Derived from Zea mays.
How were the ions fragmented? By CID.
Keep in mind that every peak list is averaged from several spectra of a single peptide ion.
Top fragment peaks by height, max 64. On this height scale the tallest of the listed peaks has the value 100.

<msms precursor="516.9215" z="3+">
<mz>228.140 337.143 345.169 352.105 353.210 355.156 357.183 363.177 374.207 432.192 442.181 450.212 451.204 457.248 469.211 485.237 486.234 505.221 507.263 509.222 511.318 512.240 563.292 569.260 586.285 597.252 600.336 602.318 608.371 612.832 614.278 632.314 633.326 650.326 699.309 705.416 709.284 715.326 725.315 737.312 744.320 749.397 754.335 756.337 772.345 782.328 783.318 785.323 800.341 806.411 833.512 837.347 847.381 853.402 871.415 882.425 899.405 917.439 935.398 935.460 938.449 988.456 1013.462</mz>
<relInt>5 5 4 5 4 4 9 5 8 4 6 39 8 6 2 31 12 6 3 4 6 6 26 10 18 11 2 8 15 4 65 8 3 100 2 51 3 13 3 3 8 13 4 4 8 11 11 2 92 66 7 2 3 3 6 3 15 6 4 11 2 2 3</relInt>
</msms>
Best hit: RAEQEEGVSLSSEK
Confidence: 99%
Could also be: none found
Elemental formula: C62H105N19O27
Calculated mass: 1547.7427 Da
Bond coverage: 10 of 13
Order not shown by the fragments: R1-A2, S12-K14
Peak identities:
ion	m/z
y(3)	363.177
y(4)	450.212
y(5)	563.292
y(6)	650.326
y(7)	749.397
y(8)	806.411
y(9)	935.460
b(2)	228.140
b(3)	357.183
b(4)	485.237
b(5)	614.278
b(7)	800.341
b(8)	899.405
y(3)-H2O	345.169
y(6)-H2O	632.314
y(9)-H2O	917.439
b(5)-NH3	597.252
b(6)-H2O	725.315
b(7)-H2O	782.328
b(7)-NH3	783.318
a(4)	457.248
a(5)	586.285
a(7)	772.345
a(8)	871.415
b(4) iso1	486.234
y(6)-H2O iso1	633.326